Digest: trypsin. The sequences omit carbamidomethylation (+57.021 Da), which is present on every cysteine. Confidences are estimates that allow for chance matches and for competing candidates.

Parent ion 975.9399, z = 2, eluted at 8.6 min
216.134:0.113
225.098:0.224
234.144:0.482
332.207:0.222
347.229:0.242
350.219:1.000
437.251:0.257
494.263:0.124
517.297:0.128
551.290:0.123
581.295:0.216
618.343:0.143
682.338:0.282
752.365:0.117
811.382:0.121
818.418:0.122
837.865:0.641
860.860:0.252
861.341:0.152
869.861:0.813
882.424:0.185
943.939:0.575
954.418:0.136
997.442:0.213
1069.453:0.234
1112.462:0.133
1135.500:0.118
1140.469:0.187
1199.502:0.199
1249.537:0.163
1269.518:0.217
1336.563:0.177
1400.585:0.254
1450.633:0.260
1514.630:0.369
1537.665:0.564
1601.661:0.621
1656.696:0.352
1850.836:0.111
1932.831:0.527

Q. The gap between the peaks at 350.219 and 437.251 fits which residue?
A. The spacing comes out at 87.032. That corresponds to serine (S), residue mass 87.032.

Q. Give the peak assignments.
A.
b3	350.219
y16 2+	869.861
y16-CH4SO 2+	837.865
y15	1601.661
precursor-CH4SO 2+	943.939
y15-CH4SO	1537.665
y2	234.144
y14	1514.630
y6	682.338
y14-CH4SO	1450.633
b4	437.251
y13	1400.585
y16-H2O 2+	860.860
y3	347.229
b10	1069.453
int HS	225.098
b3-H2O	332.207
b12	1269.518
y5	581.295
y9	997.442
y11	1199.502
y8	882.424
y16-NH3 2+	861.341
y6-CH4SO	618.343
b9	954.418
y10	1112.462
y5-CH4SO	517.297
y4	494.263
b5	551.290
y8-CH4SO	818.418
y7	811.382
b7	752.365
y2-H2O	216.134

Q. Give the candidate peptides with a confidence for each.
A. LVHSNSNSDDAETSM[Oxidation]ISK
ID confidence: 0.99